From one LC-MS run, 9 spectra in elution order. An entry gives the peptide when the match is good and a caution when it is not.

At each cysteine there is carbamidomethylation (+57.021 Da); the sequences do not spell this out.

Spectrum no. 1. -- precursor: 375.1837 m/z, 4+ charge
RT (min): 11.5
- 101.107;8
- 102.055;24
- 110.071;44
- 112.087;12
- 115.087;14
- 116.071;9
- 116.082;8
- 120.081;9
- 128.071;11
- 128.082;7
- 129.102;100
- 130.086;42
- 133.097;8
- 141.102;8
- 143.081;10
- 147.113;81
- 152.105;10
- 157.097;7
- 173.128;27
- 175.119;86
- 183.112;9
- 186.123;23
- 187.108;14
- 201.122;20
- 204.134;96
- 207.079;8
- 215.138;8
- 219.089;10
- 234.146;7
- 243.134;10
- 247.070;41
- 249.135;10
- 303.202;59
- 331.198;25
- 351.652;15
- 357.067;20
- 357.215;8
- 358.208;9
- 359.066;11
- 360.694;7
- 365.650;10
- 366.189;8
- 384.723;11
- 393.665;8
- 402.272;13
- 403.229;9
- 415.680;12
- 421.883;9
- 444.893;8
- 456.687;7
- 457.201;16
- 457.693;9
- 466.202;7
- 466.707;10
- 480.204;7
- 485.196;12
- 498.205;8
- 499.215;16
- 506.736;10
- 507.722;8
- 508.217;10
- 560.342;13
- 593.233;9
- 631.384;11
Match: M(+15.99)SGGDH(+15.99)IHAGTVVGK
How sure: 60%
Lower-ranked matches: M(+15.99)SGGDHIH(+15.99)AGTVVGK (prob. 10%)
The doubt is over which residue is modified.
Neutral mass: 1496.706 Da
Annotation for the leading candidate: 129.102 [y1-H2O] | 204.134 [y2] | 147.113 [y1] | 303.202 [y3] | 110.071 [immonium H] | 130.086 [y1-NH3] | 186.123 [y2-H2O] | 187.108 [y2-NH3] | 560.342 [y6] | 402.272 [y4] | 631.384 [y7] | 384.723 [y8^2] | 152.105 [y3^2] | 365.650 [b7^2] | 421.883 [y13^3] | 101.107 [immonium K] | 498.205 [b10^2] | 207.079 [a2] | 357.215 [internal-GTVV]

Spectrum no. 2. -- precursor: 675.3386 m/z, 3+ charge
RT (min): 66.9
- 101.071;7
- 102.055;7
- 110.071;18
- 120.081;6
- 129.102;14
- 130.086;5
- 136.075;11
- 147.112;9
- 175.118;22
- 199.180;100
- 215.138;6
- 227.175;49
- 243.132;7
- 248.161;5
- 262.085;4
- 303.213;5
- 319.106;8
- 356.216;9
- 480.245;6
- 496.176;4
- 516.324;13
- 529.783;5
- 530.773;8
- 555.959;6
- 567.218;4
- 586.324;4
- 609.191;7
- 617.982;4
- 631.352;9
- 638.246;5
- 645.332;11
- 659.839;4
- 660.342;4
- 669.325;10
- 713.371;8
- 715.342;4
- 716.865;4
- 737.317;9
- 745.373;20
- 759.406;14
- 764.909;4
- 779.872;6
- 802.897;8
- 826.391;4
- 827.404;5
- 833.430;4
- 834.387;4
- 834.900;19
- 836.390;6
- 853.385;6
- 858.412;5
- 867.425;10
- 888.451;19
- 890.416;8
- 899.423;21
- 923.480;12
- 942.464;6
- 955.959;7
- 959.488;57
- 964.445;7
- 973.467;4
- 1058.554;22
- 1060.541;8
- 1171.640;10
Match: LLEYGNM(+31.99)LVAEQDNVKR
How sure: 85%
Formula: C86H142N24O30S
Matched intensity: 63%
Cleavages seen: 12 of 16
Neutral mass: 2022.994 Da
Annotation: 199.180 [a2] | 959.488 [y8] | 227.175 [b2] | 1058.554 [y9] | 175.118 [y1] | 899.423 [y15^2] | 888.451 [y7] | 834.900 [y14^2] | 759.406 [y6] | 516.324 [y4] | 136.075 [immonium Y] | 1171.640 [y10] | 631.352 [y5] | 356.216 [b3] | 890.416 [y15-H2O^2] | 243.132 [internal-LE] | 102.055 [immonium E] | 101.071 [immonium Q] | 955.959 [y16^2] | 480.245 [y8^2] | 215.138 [internal-LE-CO] | 942.464 [y8-NH3] | 529.783 [y9^2] | 303.213 [y2] | 826.391 [y14-NH3^2] | 586.324 [y10^2]

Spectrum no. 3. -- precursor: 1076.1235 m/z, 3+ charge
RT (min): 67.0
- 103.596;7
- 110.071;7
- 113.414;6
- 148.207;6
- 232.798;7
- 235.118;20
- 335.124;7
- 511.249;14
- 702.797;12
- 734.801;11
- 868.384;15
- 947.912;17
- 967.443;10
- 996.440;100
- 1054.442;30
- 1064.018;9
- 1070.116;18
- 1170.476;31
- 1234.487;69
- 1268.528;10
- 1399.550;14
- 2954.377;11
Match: EGLEEEM(+15.99)ERDPHVCVMGEDVGHYGGSYK via the M+1 peak
How sure: 60%
Neutral mass: 3225.349 Da (M+1 peak)
Annotation: 996.440 [y18^2] | 1234.487 [b10] | 1170.476 [b20-H2O^2] | 235.118 [internal-PH] | 1070.116 [prec-NH3^3] | 947.912 [y17^2] | 868.384 [y8] | 511.249 [y5] | 734.801 [b12^2] | 110.071 [immonium H]

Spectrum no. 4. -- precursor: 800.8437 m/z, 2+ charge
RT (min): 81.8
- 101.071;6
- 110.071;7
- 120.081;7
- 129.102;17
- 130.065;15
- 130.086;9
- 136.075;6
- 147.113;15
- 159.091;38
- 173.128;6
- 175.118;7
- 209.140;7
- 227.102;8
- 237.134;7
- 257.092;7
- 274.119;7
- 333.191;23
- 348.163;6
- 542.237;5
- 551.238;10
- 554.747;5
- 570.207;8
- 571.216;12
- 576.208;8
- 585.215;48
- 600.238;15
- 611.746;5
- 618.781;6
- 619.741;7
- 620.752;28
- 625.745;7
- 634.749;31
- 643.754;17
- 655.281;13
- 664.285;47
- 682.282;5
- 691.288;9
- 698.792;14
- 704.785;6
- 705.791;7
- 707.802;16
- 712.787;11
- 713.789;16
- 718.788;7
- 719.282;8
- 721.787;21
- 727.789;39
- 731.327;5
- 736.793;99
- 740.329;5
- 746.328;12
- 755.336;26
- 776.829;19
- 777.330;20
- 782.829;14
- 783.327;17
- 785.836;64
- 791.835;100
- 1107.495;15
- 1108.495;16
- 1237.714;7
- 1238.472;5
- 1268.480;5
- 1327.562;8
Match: WSPELSAACEVWK plus a calcium ion in place of two protons (+37.947 Da), site not determined
How sure: 40%
Neutral mass: 1599.673 Da
Annotation: 791.835 [prec-H2O^2] | 664.285 [y11^2] | 159.091 [immonium W] | 333.191 [y2] | 129.102 [y1-H2O] | 707.802 [y12^2] | 147.113 [y1] | 698.792 [y12-H2O^2] | 655.281 [y11-H2O^2] | 551.238 [y9^2] | 130.086 [y1-NH3] | 1327.562 [y11] | 274.119 [b2] | 542.237 [y9-H2O^2] | 1268.480 [b11]

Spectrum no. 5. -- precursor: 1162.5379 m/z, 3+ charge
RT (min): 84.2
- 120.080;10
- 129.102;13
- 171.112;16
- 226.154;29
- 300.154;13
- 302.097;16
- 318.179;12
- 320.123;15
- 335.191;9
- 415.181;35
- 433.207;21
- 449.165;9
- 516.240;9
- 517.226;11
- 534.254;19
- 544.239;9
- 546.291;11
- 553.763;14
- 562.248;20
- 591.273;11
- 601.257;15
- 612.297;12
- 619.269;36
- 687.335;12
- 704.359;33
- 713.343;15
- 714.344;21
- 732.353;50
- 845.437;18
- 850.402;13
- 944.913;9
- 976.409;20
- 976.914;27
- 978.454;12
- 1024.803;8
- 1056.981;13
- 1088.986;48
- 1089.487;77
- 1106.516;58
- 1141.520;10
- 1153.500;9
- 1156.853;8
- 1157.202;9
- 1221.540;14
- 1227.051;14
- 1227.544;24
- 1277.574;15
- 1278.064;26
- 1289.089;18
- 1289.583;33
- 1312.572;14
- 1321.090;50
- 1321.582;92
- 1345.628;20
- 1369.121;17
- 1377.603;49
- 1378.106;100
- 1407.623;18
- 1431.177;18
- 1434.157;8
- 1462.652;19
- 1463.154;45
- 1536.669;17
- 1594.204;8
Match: LGEDFGIISTFEPKPM(+15.99)QGDWN(+0.98)GAGAHTNYSTK
How sure: 95%
Formula: C154H225N39O52S
Matched intensity: 67%
Cleavages seen: 19 of 31
Neutral mass: 3484.592 Da
Annotation: 1321.582 [y24^2 iso1] | 1089.487 [y11-NH3] | 1106.516 [y11] | 1321.090 [y24^2] | 732.353 [b7] | 1088.986 [y20^2] | 619.269 [b6] | 415.181 [b4] | 704.359 [a7] | 226.154 [internal-PK] | 976.914 [y18^2 iso1] | 714.344 [b7-H2O] | 433.207 [internal-DFGI] | 976.409 [y18^2] | 562.248 [b5] | 534.254 [a5] | 845.437 [b8] | 1407.623 [y13] | 302.097 [internal-GED] | 171.112 [b2] | 601.257 [b6-H2O] | 1277.574 [y23^2] | 713.343 [y6] | 320.123 [internal-DFG] | 1312.572 [y24-NH3^2] | 553.763 [y11^2] | 1221.540 [y12] | 300.154 [b3] | 129.102 [y1-H2O] | 1056.981 [y20-CH4SO^2] | 850.402 [y7] | 318.179 [internal-FGI] | 978.454 [y9] | 612.297 [y5] | 591.273 [a6] | 120.080 [immonium F] | 449.165 [internal-GEDF] | 1153.500 [y21^2] | 544.239 [b5-H2O] | 335.191 [y3] | 1156.853 [prec-NH3^3] | 1434.157 [y26^2]

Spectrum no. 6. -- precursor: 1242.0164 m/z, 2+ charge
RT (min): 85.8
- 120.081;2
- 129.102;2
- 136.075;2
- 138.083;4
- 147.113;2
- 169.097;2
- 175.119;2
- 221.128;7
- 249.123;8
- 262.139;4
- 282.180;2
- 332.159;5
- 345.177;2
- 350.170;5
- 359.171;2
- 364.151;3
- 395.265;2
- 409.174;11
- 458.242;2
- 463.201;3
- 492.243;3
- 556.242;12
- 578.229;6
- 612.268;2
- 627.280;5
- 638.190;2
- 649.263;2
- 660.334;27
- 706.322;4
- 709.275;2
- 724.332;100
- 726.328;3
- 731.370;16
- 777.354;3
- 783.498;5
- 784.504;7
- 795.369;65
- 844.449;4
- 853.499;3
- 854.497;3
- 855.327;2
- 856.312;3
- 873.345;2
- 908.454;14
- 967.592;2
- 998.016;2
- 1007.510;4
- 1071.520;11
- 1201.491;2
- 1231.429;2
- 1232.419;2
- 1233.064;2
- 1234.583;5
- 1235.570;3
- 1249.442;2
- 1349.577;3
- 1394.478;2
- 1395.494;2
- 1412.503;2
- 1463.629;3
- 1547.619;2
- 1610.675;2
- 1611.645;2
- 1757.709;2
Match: TFTFDNMM(+31.99)NDYYIAPAFM(+15.99)DK
How sure: 55%
Lower-ranked matches: TFTFDNM(+31.99)MNDYYIAPAFM(+15.99)DK (prob. 35%)
The doubt is over which residue is modified.
Neutral mass: 2482.018 Da
Annotation for the leading candidate: 724.332 [y6] | 795.369 [y7] | 660.334 [y6-CH4SO] | 731.370 [y7-CH4SO] | 908.454 [y8] | 556.242 [y4] | 1071.520 [y9] | 409.174 [y3] | 249.123 [b2] | 221.128 [a2] | 578.229 [internal-PAFM(+15.99)D] | 350.170 [b3] | 1234.583 [y10] | 627.280 [y5] | 332.159 [b3-H2O] | 706.322 [y6-H2O] | 262.139 [y2] | 844.449 [y8-CH4SO] | 492.243 [y4-CH4SO] | 463.201 [internal-PAFM(+15.99)] | 777.354 [y7-H2O] | 364.151 [internal-TFD] | 120.081 [immonium F] | 147.113 [y1] | 709.275 [b6-NH3] | 169.097 [internal-AP] | 1249.442 [b10] | 1412.503 [b11] | 129.102 [y1-H2O] | 345.177 [y3-CH4SO] | 1757.709 [y14] | 1232.419 [b10-NH3] | 282.180 [internal-IAP] | 612.268 [b5] | 1231.429 [b10-H2O] | 1395.494 [b11-NH3] | 136.075 [immonium Y]

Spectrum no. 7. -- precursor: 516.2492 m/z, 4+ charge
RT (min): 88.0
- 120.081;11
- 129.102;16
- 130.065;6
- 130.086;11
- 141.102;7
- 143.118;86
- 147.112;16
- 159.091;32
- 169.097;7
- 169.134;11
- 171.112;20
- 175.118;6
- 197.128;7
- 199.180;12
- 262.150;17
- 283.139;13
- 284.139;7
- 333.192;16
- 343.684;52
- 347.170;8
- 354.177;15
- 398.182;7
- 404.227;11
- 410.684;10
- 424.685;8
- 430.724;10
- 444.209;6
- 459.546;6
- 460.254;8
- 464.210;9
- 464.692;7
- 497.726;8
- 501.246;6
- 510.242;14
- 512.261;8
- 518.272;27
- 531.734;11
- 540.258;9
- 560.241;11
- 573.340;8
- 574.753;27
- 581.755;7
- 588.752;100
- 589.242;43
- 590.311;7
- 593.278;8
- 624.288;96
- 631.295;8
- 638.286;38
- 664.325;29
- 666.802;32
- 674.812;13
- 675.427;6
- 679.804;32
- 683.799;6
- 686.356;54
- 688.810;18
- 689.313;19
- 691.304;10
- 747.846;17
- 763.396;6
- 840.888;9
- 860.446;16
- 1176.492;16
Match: GINPWIEVDGGVTPANAWK with a calcium ion in place of two protons (+37.947 Da) (unlocalised)
How sure: 90%
Neutral mass: 2060.968 Da
Annotation: 143.118 [a2] | 686.356 [y6] | 343.684 [y6^2] | 159.091 [immonium W] | 518.272 [y4] | 171.112 [b2] | 747.846 [y14^2] | 333.192 [y2] | 129.102 [y1-H2O] | 147.112 [y1] | 1176.492 [b11] | 354.177 [internal-PANA] | 283.139 [internal-PAN] | 404.227 [y3] | 130.086 [y1-NH3] | 691.304 [y13^2] | 840.888 [y15^2] | 540.258 [internal-PANAW] | 398.182 [internal-NPW] | 501.246 [y4-NH3]

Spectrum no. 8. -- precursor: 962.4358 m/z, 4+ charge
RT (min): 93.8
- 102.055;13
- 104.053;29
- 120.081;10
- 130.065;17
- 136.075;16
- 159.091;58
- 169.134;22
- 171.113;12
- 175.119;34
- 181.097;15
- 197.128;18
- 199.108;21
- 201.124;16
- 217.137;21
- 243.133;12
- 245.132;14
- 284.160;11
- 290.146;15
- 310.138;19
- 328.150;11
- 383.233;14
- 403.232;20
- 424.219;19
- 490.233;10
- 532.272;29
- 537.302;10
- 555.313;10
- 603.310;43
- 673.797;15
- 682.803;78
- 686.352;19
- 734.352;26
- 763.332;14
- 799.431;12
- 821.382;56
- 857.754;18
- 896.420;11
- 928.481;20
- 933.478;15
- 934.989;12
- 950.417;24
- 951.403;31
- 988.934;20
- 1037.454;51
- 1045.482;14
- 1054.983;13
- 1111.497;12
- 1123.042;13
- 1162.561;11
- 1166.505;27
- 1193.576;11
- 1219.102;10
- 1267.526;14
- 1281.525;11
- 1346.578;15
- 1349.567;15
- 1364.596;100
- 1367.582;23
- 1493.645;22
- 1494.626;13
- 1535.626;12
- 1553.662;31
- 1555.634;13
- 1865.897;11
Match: LMDYGYHAPTMSWPVSGTLMIEPTESESMAELDR via the M+2 peak
How sure: 99%
Formula: C167H254N40O56S4
Matched intensity: 74%
Cleavages seen: 16 of 33
Source protein: Glycine cleavage system P protein (AXG93_1062s1130, A0A176W5Y8)
Taxon: Marchantia polymorpha
Neutral mass: 3845.714 Da (M+2 peak)
Annotation: 1364.596 [y12] | 682.803 [y12^2] | 159.091 [immonium W] | 821.382 [y7] | 1037.454 [y9] | 603.310 [y5] | 175.119 [y1] | 1553.662 [b13] | 951.403 [b8] | 532.272 [y4] | 104.053 [immonium M] | 1166.505 [y10] | 734.352 [y6] | 950.417 [y8] | 1367.582 [b12] | 1493.645 [y13] | 169.134 [internal-PV-CO] | 217.137 [a2] | 199.108 [internal-PT] | 403.232 [y3] | 988.934 [b18-H2O^2] | 310.138 [internal-EPT-H2O] | 197.128 [internal-PV] | 136.075 [immonium Y] | 290.146 [y2] | 1346.578 [y12-H2O] | 673.797 [y12-H2O^2] | 181.097 [internal-PT-H2O] | 1349.567 [b12-H2O] | 1045.482 [b19-H2O^2] | 245.132 [b2] | 102.055 [immonium E] | 243.133 [internal-IE] | 1535.626 [b13-H2O] | 171.113 [internal-PT-CO] | 328.150 [internal-EPT] | 284.160 [internal-PVS] | 555.313 [internal-PVSGTL]

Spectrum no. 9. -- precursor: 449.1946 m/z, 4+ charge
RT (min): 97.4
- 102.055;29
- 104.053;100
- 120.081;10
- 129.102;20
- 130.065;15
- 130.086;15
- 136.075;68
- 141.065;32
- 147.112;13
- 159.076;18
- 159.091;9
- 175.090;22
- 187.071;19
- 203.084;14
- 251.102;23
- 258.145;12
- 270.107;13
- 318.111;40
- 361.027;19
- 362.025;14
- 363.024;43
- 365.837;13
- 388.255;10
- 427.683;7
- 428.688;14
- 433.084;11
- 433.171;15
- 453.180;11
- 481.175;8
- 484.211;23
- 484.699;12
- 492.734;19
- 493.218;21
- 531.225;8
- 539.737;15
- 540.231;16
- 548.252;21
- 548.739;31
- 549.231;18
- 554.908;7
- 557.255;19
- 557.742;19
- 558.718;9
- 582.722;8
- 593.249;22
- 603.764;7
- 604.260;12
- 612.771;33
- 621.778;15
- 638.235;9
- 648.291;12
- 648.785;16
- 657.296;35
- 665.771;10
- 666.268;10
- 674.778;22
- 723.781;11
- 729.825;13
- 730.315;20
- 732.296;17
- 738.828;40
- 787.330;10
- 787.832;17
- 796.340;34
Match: MADYAEELWQMLQK, carrying a calcium ion in place of two protons (+37.947 Da) at an undetermined site
How sure: 90%
Source protein: Ferredoxin--NADP reductase, chloroplastic (AXG93_3612s1120, A0A176WBD1)
Taxon: Marchantia polymorpha
Neutral mass: 1792.749 Da
Annotation: 104.053 [immonium M] | 136.075 [immonium Y] | 318.111 [b3] | 738.828 [y11^2] | 657.296 [y10^2] | 796.340 [y12^2] | 612.771 [y9-H2O^2] | 548.739 [y8-NH3^2] | 102.055 [immonium E] | 175.090 [a2] | 548.252 [y8-H2O^2] | 730.315 [y11-NH3^2] | 129.102 [y1-H2O] | 557.255 [y8^2] | 187.071 [internal-AD] | 159.076 [internal-AD-CO] | 787.832 [y12-NH3^2] | 648.785 [y10-NH3^2] | 130.086 [y1-NH3] | 621.778 [y9^2] | 203.084 [b2] | 147.112 [y1] | 729.825 [y11-H2O^2] | 258.145 [y2-NH3] | 648.291 [y10-H2O^2] | 453.180 [a4] | 787.330 [y12-H2O^2] | 388.255 [y3] | 159.091 [immonium W] | 481.175 [b4]

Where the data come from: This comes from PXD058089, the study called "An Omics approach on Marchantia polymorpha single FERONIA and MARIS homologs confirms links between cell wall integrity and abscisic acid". Sampled organism(s): Marchantia polymorpha. Experimental condition: run type: fraction series; material: thallus with rhizoids; pooled conditions: Tak-1, Tak-2, Mpfer-1, Mpmri-1; extract: strong cation exchange fractionation; fraction: SCX fraction 8. Protein digestion was performed with trypsin. Instrument = Q Exactive Plus; fragmentation = HCD.